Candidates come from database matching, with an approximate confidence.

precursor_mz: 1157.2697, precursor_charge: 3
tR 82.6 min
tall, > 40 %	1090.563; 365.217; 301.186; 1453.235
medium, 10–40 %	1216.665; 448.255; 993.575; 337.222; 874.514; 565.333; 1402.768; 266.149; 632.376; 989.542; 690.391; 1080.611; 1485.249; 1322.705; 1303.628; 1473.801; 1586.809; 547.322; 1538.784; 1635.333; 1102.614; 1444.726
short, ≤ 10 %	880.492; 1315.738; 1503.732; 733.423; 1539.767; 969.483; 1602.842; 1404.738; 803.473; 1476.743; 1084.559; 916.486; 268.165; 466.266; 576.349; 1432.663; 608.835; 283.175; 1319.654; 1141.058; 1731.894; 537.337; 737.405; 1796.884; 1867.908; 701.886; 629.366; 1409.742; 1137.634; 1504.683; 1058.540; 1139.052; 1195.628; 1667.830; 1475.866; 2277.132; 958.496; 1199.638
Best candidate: TVPPAVPGITFLSGGQSEEEASVNLDAINKFPGK (0.99)
Chemical formula: C155H245N39O51
Monoisotopic mass: 3468.7777 Da
Share of listed intensity explained: 72%
Bonds covered: 21 of 33
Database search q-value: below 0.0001
Protein match: Fructose-bisphosphate aldolase (100118253, A0A7M7Q3V4)
Protein positions: 262-295
Observed mass: 3468.787 Da
Ion assignments: 266.149 PPA internal, 268.165 PAV internal, 283.175 y(3)-H2O+, 301.186 y(3)+, 365.217 VPPA internal, 448.255 y(4)+, 466.266 b(5)+, 537.337 a(6)+, 547.322 b(6)-H2O+, 565.333 b(6)+, 576.349 y(5)+, 608.835 y(11)++, 629.366 PGITFL internal, 690.391 y(6)+, 701.886 y(13)++, 737.405 y(14)++, 803.473 y(7)+, 874.514 y(8)+, 989.542 y(9)+, 1080.611 b(11)+, 1090.563 y(32)+++, 1102.614 y(10)+, 1139.052 y(22)++, 1199.638 y(11)-NH3+, 1216.665 y(11)+, 1315.738 y(12)+, 1319.654 y(25)++, 1402.768 y(13)+, 1444.726 y(28)-NH3++, 1453.235 y(28)++, 1473.801 y(14)+, 1586.809 y(31)++, 1602.842 y(15)+, 1635.333 y(32)++, 1731.894 y(16)+

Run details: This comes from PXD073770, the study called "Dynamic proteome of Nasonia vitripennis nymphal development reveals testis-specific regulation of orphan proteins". The origin of the sample is Nasonia vitripennis. Enzymatic digestion was performed using trypsin. The instrument was Q Exactive HF.